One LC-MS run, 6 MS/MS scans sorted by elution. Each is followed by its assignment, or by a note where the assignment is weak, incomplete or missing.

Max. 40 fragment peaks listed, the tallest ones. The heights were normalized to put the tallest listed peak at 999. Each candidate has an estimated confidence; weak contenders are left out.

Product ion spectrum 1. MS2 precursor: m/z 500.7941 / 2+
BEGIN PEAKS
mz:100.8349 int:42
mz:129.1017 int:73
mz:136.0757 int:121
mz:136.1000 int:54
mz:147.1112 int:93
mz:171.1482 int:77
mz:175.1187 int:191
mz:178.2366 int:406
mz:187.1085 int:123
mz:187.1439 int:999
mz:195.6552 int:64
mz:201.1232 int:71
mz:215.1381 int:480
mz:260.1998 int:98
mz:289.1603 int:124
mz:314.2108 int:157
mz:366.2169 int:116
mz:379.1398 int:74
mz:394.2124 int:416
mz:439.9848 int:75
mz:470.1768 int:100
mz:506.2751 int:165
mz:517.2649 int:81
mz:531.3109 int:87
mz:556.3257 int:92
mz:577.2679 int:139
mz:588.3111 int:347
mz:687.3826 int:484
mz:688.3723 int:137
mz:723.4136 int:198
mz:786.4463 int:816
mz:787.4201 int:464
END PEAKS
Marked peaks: 175.12 -> y1, 289.16 -> y2, 517.26 -> y4, 588.31 -> y5, 687.38 -> y6, 786.45 -> y7, 215.14 -> b2, 314.21 -> b3, 187.14 -> a2
Leading candidate: TIVVAVENR - 0.95

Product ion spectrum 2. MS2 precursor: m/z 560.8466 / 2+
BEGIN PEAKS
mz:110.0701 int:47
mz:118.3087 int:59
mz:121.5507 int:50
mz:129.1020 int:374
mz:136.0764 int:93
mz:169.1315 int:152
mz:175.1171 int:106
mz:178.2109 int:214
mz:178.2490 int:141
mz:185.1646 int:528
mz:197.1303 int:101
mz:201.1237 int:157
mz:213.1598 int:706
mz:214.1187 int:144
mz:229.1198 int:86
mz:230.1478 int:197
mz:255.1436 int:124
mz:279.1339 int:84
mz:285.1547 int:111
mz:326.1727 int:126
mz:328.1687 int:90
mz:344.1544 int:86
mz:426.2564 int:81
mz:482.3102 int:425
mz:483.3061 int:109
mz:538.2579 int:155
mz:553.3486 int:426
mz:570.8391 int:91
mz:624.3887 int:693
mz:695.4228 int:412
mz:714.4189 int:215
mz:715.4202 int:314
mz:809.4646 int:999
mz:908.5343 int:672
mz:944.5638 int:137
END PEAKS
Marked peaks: 175.12 -> y1, 482.31 -> y4, 553.35 -> y5, 624.39 -> y6, 695.42 -> y7, 809.46 -> y8, 908.53 -> y9, 213.16 -> b2, 255.14 -> y2-NH3, 185.16 -> a2, 214.12 -> internal-VN, 285.15 -> internal-VNA
Leading candidate: VLVNAAAPLPR - 0.99

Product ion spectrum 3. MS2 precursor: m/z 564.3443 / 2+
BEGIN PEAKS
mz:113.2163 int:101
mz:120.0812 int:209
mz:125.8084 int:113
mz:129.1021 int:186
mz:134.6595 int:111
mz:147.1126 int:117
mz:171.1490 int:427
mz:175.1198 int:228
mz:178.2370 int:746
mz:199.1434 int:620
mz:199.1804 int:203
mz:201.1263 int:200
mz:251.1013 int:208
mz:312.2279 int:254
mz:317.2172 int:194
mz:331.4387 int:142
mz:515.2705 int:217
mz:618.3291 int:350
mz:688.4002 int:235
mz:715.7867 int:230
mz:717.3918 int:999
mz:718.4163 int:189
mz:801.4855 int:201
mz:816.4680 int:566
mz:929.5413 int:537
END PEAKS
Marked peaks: 175.12 -> y1, 618.33 -> y5, 717.39 -> y6, 816.47 -> y7, 929.54 -> y8, 199.14 -> b2, 312.23 -> b3, 171.15 -> a2
Leading candidate: VVLVVESNLR - 0.95

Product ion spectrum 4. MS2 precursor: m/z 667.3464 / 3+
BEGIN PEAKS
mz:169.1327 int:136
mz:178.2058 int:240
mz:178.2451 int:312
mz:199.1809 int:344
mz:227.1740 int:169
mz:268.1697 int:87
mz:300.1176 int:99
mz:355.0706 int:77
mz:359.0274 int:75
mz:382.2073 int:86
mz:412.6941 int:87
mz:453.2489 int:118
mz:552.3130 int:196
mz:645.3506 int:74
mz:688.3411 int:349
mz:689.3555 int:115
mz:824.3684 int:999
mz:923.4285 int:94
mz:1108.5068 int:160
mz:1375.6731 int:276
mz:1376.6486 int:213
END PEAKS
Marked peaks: 824.37 -> y7, 412.69 -> y7^2, 923.43 -> y8, 1108.51 -> y10, 1375.67 -> y13, 688.34 -> y13^2, 227.17 -> b2, 199.18 -> a2, 300.12 -> internal-SDP, 382.21 -> internal-PGIN, 453.25 -> internal-PGINA, 552.31 -> internal-PGINAV
Leading candidate: LLSDPVPGINAVPHDDNAR - 0.90

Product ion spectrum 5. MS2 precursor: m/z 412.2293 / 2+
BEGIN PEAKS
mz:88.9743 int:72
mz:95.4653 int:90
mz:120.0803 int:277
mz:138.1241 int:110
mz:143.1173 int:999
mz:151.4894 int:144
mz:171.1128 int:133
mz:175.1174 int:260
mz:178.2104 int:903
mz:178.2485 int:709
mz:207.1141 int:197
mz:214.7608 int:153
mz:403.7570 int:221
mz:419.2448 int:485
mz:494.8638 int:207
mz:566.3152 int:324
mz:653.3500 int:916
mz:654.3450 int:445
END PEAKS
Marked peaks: 175.12 -> y1, 419.24 -> y3, 566.32 -> y4, 653.35 -> y5, 171.11 -> b2, 143.12 -> a2, 120.08 -> imm(F)
Leading candidate: GLSFMLR - 0.80

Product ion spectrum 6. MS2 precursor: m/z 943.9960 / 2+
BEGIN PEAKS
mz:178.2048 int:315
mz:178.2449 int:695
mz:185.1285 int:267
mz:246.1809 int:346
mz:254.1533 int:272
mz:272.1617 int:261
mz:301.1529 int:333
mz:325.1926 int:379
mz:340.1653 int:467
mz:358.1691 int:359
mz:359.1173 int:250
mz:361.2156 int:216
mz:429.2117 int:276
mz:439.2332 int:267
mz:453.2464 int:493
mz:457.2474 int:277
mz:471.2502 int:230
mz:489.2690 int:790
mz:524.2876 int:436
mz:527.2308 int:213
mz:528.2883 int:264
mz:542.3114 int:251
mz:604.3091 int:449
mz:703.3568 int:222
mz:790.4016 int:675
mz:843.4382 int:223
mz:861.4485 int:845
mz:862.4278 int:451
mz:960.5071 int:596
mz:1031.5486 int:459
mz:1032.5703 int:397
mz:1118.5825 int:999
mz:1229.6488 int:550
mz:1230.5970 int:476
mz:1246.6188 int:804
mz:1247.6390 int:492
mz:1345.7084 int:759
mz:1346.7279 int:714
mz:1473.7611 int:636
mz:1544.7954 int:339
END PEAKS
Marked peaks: -
Leading candidate: unassigned

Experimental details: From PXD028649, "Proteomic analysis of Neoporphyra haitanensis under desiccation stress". The sample originates from Pyropia haitanensis. Conditions of this sample: material: thalli; treatment: hydrated (control). For digestion, trypsin was used. Fragmentation was carried out by HCD, with Orbitrap Fusion Lumos as the instrument.